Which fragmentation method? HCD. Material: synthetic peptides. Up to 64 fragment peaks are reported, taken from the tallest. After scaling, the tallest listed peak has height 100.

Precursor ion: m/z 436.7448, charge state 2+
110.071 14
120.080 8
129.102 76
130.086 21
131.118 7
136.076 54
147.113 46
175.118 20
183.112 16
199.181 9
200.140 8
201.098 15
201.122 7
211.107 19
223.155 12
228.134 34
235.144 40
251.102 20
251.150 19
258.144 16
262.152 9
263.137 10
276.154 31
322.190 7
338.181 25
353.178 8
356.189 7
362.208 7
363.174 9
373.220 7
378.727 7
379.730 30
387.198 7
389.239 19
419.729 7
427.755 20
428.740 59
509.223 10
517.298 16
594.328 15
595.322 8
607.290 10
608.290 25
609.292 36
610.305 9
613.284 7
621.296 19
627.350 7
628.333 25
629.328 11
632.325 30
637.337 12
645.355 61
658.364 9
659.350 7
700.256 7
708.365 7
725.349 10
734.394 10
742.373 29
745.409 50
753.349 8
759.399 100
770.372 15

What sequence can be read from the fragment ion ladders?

At charge 2+, a precursor m/z of 436.7448 gives a neutral mass of 871.475 Da.

y ladder as read from the C-terminus, with water plus a proton (19.018) as the base:
y1 147.113: +128.095 = K
y2 276.154: +129.041 = E
y3 389.239: +113.085 = L/I
y4 517.298: +128.059 = Q
y5 645.355: +128.057 = Q
y6 759.399: +114.044 = N
The whole peptide (MH+) lies 113.08 above the last y ion, matching L/I

Start at 1.007 (a proton) and follow the b series from the N-terminus:
b2 228.134: +227.127 = a gap (could be A + R, or L/I + N, or Q + V, in either order)
b3 356.189: +128.055 = Q

Sequence matched: LNQQLEK (theoretical mass 871.476 Da). The mass differences alone cannot distinguish L from I.

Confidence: confident, 99%
Labelled peaks:
* 147.113 = y1
* 276.154 = y2
* 389.239 = y3
* 517.298 = y4
* 645.355 = y5
* 759.399 = y6
* 228.134 = b2
* 356.189 = b3
* 129.102 = y1-H2O
* 130.086 = y1-NH3
* 258.144 = y2-H2O
* 627.350 = y5-H2O
* 628.333 = y5-NH3
* 742.373 = y6-NH3
* 211.107 = b2-NH3
* 338.181 = b3-H2O
* 708.365 = b6-H2O
* 200.140 = a2